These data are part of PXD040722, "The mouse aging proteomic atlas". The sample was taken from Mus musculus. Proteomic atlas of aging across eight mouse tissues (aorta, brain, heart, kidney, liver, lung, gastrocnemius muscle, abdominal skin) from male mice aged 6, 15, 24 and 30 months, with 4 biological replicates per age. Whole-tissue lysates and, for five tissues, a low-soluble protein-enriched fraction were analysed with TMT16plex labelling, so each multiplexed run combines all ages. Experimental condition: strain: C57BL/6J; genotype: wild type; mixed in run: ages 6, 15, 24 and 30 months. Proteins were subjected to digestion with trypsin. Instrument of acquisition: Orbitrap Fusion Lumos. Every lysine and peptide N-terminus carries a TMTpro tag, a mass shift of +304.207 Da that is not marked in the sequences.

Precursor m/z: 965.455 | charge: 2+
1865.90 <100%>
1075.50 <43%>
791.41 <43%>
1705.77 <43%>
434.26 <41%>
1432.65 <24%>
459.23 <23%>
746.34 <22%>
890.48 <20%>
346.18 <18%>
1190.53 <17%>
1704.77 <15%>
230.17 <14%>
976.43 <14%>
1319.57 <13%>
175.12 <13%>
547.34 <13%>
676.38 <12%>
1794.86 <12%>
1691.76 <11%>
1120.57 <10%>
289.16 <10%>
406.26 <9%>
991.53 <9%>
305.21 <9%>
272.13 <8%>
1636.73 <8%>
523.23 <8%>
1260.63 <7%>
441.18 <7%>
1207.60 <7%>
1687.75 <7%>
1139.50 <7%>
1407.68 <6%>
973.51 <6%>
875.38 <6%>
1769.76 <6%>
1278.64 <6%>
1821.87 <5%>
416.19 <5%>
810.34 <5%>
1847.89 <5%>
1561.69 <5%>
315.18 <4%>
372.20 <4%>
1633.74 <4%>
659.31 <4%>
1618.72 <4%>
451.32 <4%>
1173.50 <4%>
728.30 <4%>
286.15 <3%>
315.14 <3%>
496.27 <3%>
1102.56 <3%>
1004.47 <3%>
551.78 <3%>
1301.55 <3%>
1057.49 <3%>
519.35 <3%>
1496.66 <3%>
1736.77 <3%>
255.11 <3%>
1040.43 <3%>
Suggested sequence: ELEDVTESAESM(ox)NR
Probability correct: 99%
Mods: oxidation on M12 | Molecular formula: C71[13C]7H129N19[15N]2O33S | Calculated mass: 1928.8958 Da | Intensity explained: 58% | Backbone bonds with an ion: 12 of 13 | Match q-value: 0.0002 | Protein: Myosin-14 (Myh14, Q6URW6) | Location: 1927-1940 | Organism: Mus musculus | Observed mass: 1928.895 Da | Order not shown by the fragments: S11-M12
Peaks accounted for: 175.12 y1; 289.16 y2; 523.23 y4; 810.34 y7; 1040.43 y9; 1139.50 y10; 1496.66 y13; 434.26 b1; 547.34 b2; 676.38 b3; 791.41 b4; 890.48 b5; 991.53 b6; 1120.57 b7; 1207.60 b8; 1278.64 b9; 1407.68 b10; 272.13 y2-NH3; 372.20 y3-CH4SO; 459.23 y4-CH4SO; 659.31 y6-CH4SO; 746.34 y7-CH4SO; 875.38 y8-CH4SO; 976.43 y9-CH4SO; 1075.50 y10-CH4SO; 1190.53 y11-CH4SO; 1319.57 y12-CH4SO; 1432.65 y13-CH4SO; 973.51 b6-H2O; 1102.56 b7-H2O; 1260.63 b9-H2O; 406.26 a1; 519.35 a2; 305.21 cleaved tag